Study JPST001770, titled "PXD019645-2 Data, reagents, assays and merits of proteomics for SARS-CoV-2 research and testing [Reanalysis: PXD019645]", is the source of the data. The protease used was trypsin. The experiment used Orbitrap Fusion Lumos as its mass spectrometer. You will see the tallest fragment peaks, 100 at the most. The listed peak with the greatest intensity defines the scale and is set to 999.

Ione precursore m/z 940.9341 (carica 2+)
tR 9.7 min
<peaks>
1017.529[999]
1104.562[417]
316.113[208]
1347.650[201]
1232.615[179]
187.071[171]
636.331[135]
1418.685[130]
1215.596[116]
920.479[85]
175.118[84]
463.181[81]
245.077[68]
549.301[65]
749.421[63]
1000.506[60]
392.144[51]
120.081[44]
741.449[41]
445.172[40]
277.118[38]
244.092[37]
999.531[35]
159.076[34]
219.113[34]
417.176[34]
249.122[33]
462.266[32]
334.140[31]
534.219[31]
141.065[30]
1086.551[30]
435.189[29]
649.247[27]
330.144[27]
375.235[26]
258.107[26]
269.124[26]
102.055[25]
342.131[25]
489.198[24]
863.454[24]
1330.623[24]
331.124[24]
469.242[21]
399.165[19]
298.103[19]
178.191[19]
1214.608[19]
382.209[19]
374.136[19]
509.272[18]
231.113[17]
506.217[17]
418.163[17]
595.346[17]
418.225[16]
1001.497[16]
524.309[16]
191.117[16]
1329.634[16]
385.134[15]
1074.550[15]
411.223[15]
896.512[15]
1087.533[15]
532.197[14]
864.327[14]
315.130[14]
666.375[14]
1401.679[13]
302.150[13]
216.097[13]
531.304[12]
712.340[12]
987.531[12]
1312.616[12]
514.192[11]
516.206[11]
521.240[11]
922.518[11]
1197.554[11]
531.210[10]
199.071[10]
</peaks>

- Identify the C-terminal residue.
  R = arginine.

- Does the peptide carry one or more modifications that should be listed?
  None.

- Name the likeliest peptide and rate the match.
  ADEFADQSPGNLSSSSLR (almost certain, 99%)

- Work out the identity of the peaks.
  1017.529 y(10), 1104.562 y(11), 316.113 b(3), 1347.650 y(13), 1232.615 y(12), 187.071 b(2), 636.331 y(6), 1418.685 y(14), 1215.596 y(12)-NH3, 920.479 y(9), 175.118 y(1), 463.181 b(4), 245.077 internal DE, 549.301 y(5), 749.421 y(7), 1000.506 y(10)-NH3, 392.144 internal DEF, 120.081 immonium F, 445.172 b(4)-H2O, 277.118 internal EF, 244.092 internal DQ, 159.076 a(2), 219.113 internal FA, 249.122 internal EF-CO, 462.266 y(4), 334.140 internal FAD, 534.219 b(5), 1086.551 y(11)-H2O, 435.189 a(4), 649.247 b(6), 375.235 y(3), 269.124 internal PGN, 102.055 immonium E, 863.454 y(8), 1330.623 y(13)-NH3, 331.124 internal DQS, 469.242 internal PGNLS, 298.103 b(3)-H2O, 1214.608 y(12)-H2O, 382.209 internal PGNL, 374.136 internal DEF-H2O, 509.272 y(10)^2, 191.117 internal FA-CO, 1329.634 y(13)-H2O, 1087.533 y(11)-NH3, 315.130 internal ADQ, 216.097 internal QS, 516.206 b(5)-H2O

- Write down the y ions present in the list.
  y1, y3, y4, y5, y6, y7, y8, y9, y10, y11, y12, y13 and y14.

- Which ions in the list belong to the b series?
  b2, b3, b4, b5 and b6.

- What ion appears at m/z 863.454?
  That peak, m/z 863.454, is y(8): the last 8 residues (NLSSSSLR), charge 1+.